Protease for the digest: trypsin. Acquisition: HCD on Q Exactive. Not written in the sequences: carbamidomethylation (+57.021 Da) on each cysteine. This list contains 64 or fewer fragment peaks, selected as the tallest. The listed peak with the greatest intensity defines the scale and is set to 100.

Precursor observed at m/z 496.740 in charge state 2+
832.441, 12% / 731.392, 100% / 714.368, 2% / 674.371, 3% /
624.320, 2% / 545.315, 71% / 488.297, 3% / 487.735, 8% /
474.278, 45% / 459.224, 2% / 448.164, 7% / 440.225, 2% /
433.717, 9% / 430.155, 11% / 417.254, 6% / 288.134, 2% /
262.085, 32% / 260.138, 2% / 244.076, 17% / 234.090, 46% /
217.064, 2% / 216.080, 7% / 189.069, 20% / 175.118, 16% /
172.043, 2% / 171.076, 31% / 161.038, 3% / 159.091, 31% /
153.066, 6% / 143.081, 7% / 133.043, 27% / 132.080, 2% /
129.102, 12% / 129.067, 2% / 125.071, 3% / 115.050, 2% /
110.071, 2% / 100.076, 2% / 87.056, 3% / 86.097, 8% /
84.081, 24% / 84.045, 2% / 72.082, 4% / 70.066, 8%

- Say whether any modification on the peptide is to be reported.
  Yes, it carries a diglycine remnant of ubiquitin on K5.

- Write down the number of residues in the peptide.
  It contains 7 residues.

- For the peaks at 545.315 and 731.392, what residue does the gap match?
  The difference is 186.077, which corresponds to tryptophan (W), residue mass 186.079.

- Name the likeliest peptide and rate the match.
  CTWGK[GG]AR
Est. probability: 0.98

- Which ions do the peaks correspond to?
  y5 (731.392) | y4 (545.315) | a2 (234.090) | b2 (262.085) | immonium W (159.091) | a1 (133.043) | b2-H2O (244.076) | y1 (175.118) | y6 (832.441) | b3-H2O (430.155) | parent-H2O++ (487.735) | b3 (448.164) | y3 (488.297) | y5-NH3 (714.368) | int TW (288.134) | int TW-CO (260.138)

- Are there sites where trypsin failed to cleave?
  Missed sites: 0.